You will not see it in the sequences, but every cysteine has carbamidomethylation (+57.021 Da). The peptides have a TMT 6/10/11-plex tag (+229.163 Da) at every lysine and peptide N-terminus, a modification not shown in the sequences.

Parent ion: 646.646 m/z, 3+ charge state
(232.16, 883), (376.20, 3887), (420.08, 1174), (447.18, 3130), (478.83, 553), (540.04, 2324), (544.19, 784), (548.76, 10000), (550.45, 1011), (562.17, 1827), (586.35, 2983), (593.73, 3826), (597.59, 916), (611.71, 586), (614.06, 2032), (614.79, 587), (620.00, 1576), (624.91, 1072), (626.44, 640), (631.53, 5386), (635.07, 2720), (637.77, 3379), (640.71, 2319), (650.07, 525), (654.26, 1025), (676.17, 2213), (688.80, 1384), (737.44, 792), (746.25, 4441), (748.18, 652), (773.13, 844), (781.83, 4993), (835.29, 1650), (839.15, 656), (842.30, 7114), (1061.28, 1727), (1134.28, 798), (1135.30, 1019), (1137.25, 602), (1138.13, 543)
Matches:
1. GPCSPNPCYNDAK, 0.99
Mods: only the fixed ones; Calculated monoisotopic mass: 1936.9177 Da; Explained intensity: 60%; Bond coverage: 7 of 12; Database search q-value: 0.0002; From protein: Lactadherin (Mfge8, P21956); Position in protein: 66-78; Organism: Mus musculus; Stretches of unproven order: G1-S4, P5-N6, P7-C8
Identified fragments:
  376.20 y1
  420.08 y5 2+
  447.18 y2
  548.76 y7 2+
  550.45 b8 2+
  562.17 y3
  631.53 b9 2+
  640.71 parent-H2O 3+
  654.26 y9 2+
  676.17 y4
  688.80 b10 2+ or y10-H2O 2+
  737.44 b11-H2O 2+
  746.25 b11 2+
  781.83 b12 2+
  842.30 b6

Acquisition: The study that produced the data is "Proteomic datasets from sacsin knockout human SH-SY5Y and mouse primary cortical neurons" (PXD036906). The sample material stems from Mus musculus. The proteins were cleaved with trypsin. Fragment ions were generated by CID. Fragments were measured at unit resolution, so match them within 0.5 m/z.